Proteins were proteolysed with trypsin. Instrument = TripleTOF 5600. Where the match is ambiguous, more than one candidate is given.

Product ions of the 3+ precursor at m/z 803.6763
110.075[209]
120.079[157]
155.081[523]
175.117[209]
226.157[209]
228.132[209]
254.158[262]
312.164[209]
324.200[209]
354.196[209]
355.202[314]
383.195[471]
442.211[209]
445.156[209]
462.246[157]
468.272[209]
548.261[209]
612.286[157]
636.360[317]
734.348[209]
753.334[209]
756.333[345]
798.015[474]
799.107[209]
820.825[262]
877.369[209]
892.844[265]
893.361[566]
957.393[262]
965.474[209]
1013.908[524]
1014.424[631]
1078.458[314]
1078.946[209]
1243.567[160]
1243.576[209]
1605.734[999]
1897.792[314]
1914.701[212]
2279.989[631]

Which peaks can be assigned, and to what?
175.12 is y1 +R, 636.36 is y5, 965.47 is y8 +DVD, 1243.57 is y10 +YD, 753.33 is y12²⁺ +FD, 957.39 is y13²⁺ +C(gsh), 1013.91 is y14²⁺ +I, 1078.46 is y15²⁺ +E, 155.08 is b2 +GP, 383.20 is b4 +VE, 734.35 is y6-NH3, 226.16 is a3, 798.02 is parent-NH3³⁺, 445.16 is internal-DDVD, 462.25 is internal-AAYR, 120.08 is Imm-F

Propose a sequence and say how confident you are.
GPVEIC(gsh)FDYDDVDAAYRR [good]

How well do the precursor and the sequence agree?
Compared with the calculated m/z (803.6756), the error amounts to +0.9 ppm.

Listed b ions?
b2 and b4.